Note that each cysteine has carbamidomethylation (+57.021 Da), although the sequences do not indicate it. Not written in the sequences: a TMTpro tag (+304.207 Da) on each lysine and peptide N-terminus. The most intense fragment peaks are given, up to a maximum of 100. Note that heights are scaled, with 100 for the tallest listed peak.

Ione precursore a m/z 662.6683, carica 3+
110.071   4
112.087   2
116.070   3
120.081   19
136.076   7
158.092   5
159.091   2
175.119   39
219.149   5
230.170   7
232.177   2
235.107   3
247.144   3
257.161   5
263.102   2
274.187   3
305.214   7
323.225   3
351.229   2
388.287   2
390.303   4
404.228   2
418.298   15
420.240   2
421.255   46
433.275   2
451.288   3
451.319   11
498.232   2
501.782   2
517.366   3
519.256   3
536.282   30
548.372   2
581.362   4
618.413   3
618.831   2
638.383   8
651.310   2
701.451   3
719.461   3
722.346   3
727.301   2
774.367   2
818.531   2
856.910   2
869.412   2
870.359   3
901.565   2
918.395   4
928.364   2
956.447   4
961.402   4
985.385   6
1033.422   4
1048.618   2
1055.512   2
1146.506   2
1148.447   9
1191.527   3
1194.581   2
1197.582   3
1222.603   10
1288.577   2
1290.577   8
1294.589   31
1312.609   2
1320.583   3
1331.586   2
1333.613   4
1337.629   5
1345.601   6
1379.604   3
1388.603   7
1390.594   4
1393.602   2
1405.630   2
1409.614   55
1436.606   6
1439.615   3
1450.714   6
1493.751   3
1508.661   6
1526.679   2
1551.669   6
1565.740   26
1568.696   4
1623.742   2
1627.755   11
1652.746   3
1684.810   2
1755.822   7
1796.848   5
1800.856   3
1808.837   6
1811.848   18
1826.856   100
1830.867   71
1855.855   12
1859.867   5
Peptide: unassigned
Neutral mass: 1984.983 Da

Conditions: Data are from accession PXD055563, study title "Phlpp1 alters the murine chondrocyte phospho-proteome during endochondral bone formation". Origin (species): Mus musculus. Conditions of this sample: material: chondrocytes; extract: total protein (unenriched); fraction: 07. Digest: trypsin. Acquisition instrument: Orbitrap Fusion Lumos.